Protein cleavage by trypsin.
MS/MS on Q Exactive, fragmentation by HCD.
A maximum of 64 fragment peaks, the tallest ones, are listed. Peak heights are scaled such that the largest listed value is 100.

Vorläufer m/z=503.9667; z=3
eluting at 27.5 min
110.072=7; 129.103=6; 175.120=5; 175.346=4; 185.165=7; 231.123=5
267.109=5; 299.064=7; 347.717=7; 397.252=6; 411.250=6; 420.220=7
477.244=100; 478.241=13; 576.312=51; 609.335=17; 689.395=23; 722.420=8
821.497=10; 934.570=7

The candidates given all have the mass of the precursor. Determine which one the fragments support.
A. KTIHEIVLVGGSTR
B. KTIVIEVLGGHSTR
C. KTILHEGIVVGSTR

Choice A, KTIHEIVLVGGSTR. Matches (b and y ions) = 10 for A, 1 for B and 3 for C.

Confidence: very strong
Assignments:
175.120 → y(1)
420.220 → y(4)
477.244 → y(5)
576.312 → y(6)
689.395 → y(7)
609.335 → b(5)
722.420 → b(6)
821.497 → b(7)
411.250 → b(7)^2+
934.570 → b(8)
267.109 → int(HE)
110.072 → immonium H